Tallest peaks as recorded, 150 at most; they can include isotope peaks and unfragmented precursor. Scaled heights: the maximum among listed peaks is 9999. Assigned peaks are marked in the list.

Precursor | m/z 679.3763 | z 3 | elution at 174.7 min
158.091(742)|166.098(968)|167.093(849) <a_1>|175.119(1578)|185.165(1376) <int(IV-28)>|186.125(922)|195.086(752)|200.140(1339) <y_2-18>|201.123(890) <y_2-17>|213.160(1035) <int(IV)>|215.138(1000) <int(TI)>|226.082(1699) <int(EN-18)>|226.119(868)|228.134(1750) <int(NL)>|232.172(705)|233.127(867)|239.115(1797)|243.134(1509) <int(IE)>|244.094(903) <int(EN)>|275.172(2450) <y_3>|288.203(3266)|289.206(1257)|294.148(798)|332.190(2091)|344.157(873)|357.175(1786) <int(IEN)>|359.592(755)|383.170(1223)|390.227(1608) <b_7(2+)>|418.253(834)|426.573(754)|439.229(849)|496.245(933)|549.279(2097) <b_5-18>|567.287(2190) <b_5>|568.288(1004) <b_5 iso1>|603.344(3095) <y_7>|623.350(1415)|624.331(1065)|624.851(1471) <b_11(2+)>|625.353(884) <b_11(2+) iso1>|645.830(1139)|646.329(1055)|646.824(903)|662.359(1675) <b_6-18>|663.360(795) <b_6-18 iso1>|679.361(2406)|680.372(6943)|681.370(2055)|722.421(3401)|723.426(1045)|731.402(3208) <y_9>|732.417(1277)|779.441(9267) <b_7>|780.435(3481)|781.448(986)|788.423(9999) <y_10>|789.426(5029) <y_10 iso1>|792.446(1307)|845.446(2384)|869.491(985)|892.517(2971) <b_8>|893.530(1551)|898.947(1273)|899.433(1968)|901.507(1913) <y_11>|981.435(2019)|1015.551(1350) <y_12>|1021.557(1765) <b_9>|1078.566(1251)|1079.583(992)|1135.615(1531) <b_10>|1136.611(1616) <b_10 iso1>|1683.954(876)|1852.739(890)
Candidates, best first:
#1 H[+57.0215]LGTTIVIENLGGAGGTIGAK, possible, 45%
#2 [+57.0215]-HLGTTIVIENLGGAGGTIGAK, possible, 40%
Neutral mass: 2035.107 Da

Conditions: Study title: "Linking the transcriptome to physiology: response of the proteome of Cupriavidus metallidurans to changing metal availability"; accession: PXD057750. Organism(s): Cupriavidus metallidurans CH34. Protein digestion was performed with trypsin. Mass spectrometer: Orbitrap Exploris 480. Fragmentation method: HCD.